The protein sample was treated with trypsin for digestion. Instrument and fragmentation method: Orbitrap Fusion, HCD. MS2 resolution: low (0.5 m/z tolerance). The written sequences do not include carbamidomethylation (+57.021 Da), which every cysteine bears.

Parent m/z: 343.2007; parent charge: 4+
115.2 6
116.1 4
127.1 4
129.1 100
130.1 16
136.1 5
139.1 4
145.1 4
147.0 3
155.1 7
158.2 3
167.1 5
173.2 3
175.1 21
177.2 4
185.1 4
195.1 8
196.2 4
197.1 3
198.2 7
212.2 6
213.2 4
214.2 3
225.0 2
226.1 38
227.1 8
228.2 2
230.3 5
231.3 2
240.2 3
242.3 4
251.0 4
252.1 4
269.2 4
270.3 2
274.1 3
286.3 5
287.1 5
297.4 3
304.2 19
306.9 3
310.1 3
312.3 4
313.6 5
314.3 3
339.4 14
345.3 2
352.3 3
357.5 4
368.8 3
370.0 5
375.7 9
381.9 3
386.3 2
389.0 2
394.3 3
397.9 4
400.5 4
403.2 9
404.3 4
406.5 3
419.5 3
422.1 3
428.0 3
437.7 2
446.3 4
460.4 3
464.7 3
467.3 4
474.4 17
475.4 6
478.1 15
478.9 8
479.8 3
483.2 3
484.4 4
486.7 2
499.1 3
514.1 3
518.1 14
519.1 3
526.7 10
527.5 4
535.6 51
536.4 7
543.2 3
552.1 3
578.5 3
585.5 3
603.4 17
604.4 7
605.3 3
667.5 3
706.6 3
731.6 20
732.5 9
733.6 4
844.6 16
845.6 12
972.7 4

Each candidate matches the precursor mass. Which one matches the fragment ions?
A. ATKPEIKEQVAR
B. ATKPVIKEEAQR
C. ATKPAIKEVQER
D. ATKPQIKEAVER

Choice D, ATKPQIKEAVER.

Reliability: firm, 99%
Peak annotations:
- 173.2: b(2)
- 175.1: y(1)
- 304.2: y(2)
- 403.2: y(3)
- 404.3: y(3) M+1
- 474.4: y(4)
- 475.4: y(4) M+1
- 478.1: y(8)-18^2+
- 535.6: y(9)^2+
- 603.4: y(5)
- 604.4: y(5) M+1
- 731.6: y(6)
- 732.5: y(6) M+1
- 844.6: y(7)
- 972.7: y(8)